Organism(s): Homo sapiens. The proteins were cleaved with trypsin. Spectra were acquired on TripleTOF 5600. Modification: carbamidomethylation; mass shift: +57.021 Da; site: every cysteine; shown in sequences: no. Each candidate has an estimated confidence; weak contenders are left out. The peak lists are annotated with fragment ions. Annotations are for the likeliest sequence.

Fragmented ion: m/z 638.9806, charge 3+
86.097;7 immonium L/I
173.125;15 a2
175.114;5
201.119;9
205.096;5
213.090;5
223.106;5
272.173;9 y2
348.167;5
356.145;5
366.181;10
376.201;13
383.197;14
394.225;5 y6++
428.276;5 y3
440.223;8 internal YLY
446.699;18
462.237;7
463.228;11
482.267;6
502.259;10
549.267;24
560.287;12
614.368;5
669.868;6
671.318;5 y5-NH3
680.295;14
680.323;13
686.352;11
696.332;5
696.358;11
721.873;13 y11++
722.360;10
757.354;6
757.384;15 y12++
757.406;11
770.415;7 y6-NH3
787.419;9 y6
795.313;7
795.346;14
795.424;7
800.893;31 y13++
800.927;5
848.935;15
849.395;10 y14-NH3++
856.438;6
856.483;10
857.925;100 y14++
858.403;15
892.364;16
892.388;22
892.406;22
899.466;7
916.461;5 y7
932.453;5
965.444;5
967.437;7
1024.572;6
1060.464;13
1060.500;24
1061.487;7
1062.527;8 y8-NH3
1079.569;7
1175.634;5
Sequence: SLNSASYLYEVMERPR
P(correct): 0.99
Modified residues: none
Elemental formula: C83H131N23O27S
Error: -5.5 ppm
Intensity explained: 35%
Cleavages seen: 8 of 15
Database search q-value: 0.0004
Source protein: Chondroitin sulfate proteoglycan 4 (CSPG4, Q6UVK1)
Position in protein: 926-941